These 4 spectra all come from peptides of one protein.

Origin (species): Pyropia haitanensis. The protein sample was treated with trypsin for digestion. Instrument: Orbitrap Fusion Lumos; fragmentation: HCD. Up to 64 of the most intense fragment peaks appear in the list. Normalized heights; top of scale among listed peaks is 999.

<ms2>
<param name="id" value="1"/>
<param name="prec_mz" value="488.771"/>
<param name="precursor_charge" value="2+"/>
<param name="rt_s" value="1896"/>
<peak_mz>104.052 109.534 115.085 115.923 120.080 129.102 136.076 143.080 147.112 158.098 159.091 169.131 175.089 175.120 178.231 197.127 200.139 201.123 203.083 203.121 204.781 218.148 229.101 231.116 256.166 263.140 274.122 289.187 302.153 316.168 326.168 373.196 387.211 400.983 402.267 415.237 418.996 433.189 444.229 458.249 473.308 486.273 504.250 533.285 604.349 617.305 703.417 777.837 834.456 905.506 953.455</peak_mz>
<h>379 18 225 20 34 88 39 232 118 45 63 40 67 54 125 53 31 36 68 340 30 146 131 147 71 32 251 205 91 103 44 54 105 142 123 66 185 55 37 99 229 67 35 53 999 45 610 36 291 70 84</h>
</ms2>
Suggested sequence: AAMVMALAAK, secure
Assigned peaks: 147.112 is y1 +K, 218.148 is y2 +A, 289.187 is y3 +A, 402.267 is y4 +L, 473.308 is y5 +A, 604.349 is y6 +M, 703.417 is y7 +V, 834.456 is y8 +M, 905.506 is y9 +A, 143.080 is b2 +AA, 274.122 is b3 +M, 373.196 is b4 +V, 129.102 is y1-H2O, 200.139 is y2-H2O, 201.123 is y2-NH3, 115.085 is a2, 175.089 is int AM-CO, 203.083 is int AM, 203.121 is int MV-CO, 231.116 is int MV, 256.166 is int ALA, 302.153 is int AMV, 316.168 is int MAL, 415.237 is int VMAL, 104.052 is immonium M

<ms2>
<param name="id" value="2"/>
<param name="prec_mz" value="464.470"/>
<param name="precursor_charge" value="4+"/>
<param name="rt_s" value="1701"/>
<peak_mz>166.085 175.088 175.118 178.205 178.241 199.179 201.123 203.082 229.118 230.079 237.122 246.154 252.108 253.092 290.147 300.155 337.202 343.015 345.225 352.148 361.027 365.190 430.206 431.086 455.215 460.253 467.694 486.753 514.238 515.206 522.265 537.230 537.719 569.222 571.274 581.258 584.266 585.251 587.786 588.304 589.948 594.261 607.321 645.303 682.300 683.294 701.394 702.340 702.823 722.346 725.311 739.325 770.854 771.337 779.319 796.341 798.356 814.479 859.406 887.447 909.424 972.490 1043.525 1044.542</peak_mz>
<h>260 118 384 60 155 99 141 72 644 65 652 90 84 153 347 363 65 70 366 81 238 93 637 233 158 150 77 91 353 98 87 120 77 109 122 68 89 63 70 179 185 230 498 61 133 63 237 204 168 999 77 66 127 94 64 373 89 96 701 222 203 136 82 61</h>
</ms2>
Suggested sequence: SGGLHNDMAIHDFDVAR, secure
Assigned peaks: 175.118 is y1 +R, 246.154 is y2 +A, 345.225 is y3 +V, 460.253 is y4 +D, 607.321 is y5 +F, 722.346 is y6 +D, 859.406 is y7 +H, 430.206 is y7++, 972.490 is y8 +I, 486.753 is y8++, 1043.525 is y9 +A, 522.265 is y9++, 587.786 is y10++ +M, 645.303 is y11++ +D, 770.854 is y13++ +HN, 514.238 is y13+++, 589.948 is y16+++ +GGL, 796.341 is b15-H2O++, 230.079 is int ND, 252.108 is int HN, 253.092 is int HD

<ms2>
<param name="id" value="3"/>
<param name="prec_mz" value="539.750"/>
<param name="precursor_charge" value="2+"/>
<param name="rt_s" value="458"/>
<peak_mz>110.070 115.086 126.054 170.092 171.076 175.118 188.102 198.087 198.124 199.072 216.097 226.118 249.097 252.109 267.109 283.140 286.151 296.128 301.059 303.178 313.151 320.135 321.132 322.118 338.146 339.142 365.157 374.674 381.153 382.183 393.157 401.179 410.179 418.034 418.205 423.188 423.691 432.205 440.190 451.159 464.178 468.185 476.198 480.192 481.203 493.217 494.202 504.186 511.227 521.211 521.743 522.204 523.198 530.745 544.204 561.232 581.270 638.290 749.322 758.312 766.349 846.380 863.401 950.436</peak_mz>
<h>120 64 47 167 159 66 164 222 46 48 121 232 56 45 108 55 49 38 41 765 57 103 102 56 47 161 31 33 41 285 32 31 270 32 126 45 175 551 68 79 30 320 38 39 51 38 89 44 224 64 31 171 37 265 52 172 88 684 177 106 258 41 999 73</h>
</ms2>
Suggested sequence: QSPQGYDQR, secure
Assigned peaks: 175.118 is y1 +R, 303.178 is y2 +Q, 418.205 is y3 +D, 581.270 is y4 +Y, 638.290 is y5 +G, 766.349 is y6 +Q, 863.401 is y7 +P, 432.205 is y7++, 950.436 is y8 +S, 216.097 is b2 +QS, 313.151 is b3 +P, 286.151 is y2-NH3, 401.179 is y3-NH3, 749.322 is y6-NH3, 374.674 is y6-H2O++, 846.380 is y7-NH3, 423.691 is y7-NH3++, 198.087 is b2-H2O, 199.072 is b2-NH3, 296.128 is b3-NH3, 481.203 is b5-NH3, 758.312 is b7-H2O, 188.102 is a2, 530.745 is prec-H2O++, 198.124 is int PQ-CO, 226.118 is int PQ, 283.140 is int PQG, 464.178 is int QGYD, 561.232 is int PQGYD

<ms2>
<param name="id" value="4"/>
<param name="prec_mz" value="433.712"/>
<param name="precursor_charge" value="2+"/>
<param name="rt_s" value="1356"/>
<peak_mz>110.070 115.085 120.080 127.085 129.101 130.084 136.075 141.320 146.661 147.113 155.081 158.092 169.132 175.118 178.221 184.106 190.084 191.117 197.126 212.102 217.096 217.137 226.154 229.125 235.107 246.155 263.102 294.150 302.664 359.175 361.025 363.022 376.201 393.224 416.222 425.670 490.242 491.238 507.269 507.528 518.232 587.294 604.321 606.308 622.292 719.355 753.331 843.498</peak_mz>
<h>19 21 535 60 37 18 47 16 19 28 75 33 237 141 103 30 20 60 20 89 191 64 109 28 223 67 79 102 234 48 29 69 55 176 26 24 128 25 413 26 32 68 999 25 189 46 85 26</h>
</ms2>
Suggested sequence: FDPNFAR, secure
Assigned peaks: 175.118 is y1 +R, 246.155 is y2 +A, 393.224 is y3 +F, 507.269 is y4 +N, 604.321 is y5 +P, 302.664 is y5++, 719.355 is y6 +D, 263.102 is b2 +FD, 158.092 is y1-NH3, 376.201 is y3-NH3, 490.242 is y4-NH3, 587.294 is y5-NH3, 294.150 is y5-NH3++, 235.107 is a2, 184.106 is int PN-CO, 212.102 is int PN, 120.080 is immonium F

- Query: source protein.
  Uncharacterized protein (I4F81_006538, A0ACC3C123, Pyropia yezoensis).

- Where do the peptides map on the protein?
  FDPNFAR (151-157), SGGLHNDMAIHDFDVAR (191-207), QSPQGYDQR (258-266), AAMVMALAAK (338-347).

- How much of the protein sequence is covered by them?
  Covered residues: 43/363 (12%).